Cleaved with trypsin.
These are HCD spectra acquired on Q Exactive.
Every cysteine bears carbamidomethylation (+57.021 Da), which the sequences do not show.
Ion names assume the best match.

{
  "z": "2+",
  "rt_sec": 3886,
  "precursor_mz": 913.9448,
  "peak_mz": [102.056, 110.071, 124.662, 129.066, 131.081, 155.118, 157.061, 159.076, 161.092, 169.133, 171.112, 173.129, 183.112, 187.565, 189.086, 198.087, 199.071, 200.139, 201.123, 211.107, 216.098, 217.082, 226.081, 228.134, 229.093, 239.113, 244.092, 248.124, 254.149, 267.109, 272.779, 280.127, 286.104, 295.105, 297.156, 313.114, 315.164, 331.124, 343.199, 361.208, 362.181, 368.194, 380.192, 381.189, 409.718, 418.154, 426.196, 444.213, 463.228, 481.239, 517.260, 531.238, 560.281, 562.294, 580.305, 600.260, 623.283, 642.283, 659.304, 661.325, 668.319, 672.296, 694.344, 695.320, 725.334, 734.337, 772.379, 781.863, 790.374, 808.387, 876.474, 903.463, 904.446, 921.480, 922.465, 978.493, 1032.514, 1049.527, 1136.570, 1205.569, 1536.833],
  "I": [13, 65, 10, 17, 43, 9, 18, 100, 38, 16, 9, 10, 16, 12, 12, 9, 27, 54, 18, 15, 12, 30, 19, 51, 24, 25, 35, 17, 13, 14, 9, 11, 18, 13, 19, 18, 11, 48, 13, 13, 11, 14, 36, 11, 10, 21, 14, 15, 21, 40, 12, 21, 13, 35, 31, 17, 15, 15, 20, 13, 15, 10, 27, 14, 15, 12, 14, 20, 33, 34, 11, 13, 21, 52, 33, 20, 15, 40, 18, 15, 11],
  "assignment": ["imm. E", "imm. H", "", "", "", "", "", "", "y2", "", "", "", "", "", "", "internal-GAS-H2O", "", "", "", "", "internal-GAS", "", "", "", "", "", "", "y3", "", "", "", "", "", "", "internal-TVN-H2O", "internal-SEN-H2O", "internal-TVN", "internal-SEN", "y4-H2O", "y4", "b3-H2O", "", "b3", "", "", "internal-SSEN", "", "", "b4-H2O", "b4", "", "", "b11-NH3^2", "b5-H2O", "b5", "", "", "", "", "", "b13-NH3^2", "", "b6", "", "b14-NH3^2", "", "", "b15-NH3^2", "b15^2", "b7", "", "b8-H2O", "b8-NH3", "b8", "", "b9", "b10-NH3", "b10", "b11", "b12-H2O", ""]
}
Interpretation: LEHTVNNLGASSENLSAA [confident]
Calculated monoisotopic mass: 1825.8806 Da
Error: -3.0 ppm
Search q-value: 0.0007
Residues whose order the peaks leave open: L1-H3, S12-N14